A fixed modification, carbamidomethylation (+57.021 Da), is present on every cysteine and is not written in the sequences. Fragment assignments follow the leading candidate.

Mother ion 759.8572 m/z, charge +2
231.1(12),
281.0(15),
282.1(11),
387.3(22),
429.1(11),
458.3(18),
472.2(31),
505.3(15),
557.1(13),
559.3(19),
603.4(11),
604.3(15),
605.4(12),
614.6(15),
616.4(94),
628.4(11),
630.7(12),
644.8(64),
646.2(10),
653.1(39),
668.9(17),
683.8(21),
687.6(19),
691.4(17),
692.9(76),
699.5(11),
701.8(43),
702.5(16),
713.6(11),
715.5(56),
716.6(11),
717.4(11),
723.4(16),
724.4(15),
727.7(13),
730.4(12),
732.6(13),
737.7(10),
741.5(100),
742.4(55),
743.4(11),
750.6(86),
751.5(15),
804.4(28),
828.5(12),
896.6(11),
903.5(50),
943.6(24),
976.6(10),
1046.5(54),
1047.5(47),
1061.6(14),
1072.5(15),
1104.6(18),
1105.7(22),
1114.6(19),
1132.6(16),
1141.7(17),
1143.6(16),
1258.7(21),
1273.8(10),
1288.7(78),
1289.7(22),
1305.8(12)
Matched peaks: 231.1: y2+ | 387.3: y3+ | 458.3: y4+ | 472.2: y9++ | 559.3: y5+ | 616.4: y6+ | 644.8: b12++ | 691.4: b6+ | 715.5: y7+ | 716.6: y7+ isotope | 750.6: p-H2O++ | 804.4: b7+ | 828.5: y8+ | 903.5: b8+ | 943.6: y9+ | 1061.6: b10+ | 1072.5: y10+ | 1104.6: a11+ | 1114.6: b11-H2O+ | 1132.6: b11+ | 1143.6: y11+ | 1258.7: y12+ | 1288.7: b12+ | 1289.7: b12+ isotope
Top hit: M[Oxidation]LDAEDIVGTARPD [confident]
Modified residues: oxidation on M1
Elemental formula: C62H103N17O25S
Mass error: -2.2 ppm
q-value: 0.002
Protein match: Alpha-actinin-1 (ACTN1, P12814)
Position in protein: 221-234
Species: Homo sapiens
Precursor neutral mass: 1517.700 Da
Order not fixed by the main ion series: M1-L2, P13-D14

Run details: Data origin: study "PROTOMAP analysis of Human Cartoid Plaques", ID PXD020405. The origin of the sample is Homo sapiens. Sample details: material: carotid atherosclerotic plaque tissue; clinical group: carotid atherosclerosis; method: SDS-PAGE in-gel tryptic digest, label-free LC-MS/MS; fraction: gel band 5. Enzymatic digestion was performed using trypsin. MS/MS fragmentation: CID. Fragment masses are of low resolution, good to about 0.5 m/z.